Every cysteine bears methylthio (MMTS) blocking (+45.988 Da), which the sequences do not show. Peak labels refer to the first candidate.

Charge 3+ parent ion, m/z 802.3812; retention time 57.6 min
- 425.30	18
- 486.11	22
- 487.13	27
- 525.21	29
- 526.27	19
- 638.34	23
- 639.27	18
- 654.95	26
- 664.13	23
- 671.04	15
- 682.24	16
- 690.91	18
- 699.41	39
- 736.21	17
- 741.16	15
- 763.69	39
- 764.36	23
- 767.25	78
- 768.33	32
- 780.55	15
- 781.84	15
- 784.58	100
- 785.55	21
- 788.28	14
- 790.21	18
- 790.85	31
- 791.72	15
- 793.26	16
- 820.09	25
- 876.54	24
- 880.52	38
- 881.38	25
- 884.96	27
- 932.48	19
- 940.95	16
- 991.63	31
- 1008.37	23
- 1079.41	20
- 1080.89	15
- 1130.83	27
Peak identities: y4 525.21 | y5 +L 638.34 | y6 +E 767.25 | y7 +L 880.52 | y8 +Q 1008.37 | y9 +A 1079.41 | b13++ 699.41 | b14++ +Q 763.69 | b15++ +L 820.09 | b17++ +EL 940.95 | b18++ +T 991.63 | y11++ or b12++ 664.13 | y6 13C 768.33 | y7 13C 881.38
Proposed sequence: FKTNDEGN(+0.98)GNFTAQLELTNYK
Est. probability: 0.40
Other contenders: FKTN(+0.98)DEGNGNFTAQLELTNYK (0.30); FKTNDEGNGN(+0.98)FTAQLELTNYK (0.15); none of these (0.15)
Same sequence; the site is what is uncertain.
Organism: Caenorhabditis elegans | Precursor neutral mass: 2404.122 Da

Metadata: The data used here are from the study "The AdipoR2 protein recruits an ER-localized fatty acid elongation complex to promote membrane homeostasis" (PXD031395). The study covers Caenorhabditis elegans and Homo sapiens. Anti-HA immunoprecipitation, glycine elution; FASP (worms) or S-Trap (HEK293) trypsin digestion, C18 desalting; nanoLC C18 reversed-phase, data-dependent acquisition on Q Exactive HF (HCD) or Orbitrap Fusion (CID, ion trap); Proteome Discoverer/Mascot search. Sample details: material: whole worms; extract: anti-HA immunoprecipitate; method: Orbitrap Fusion, CID ion trap. The sample was digested using trypsin. How were the ions fragmented? By CID. MS2 resolution: low (0.5 m/z tolerance).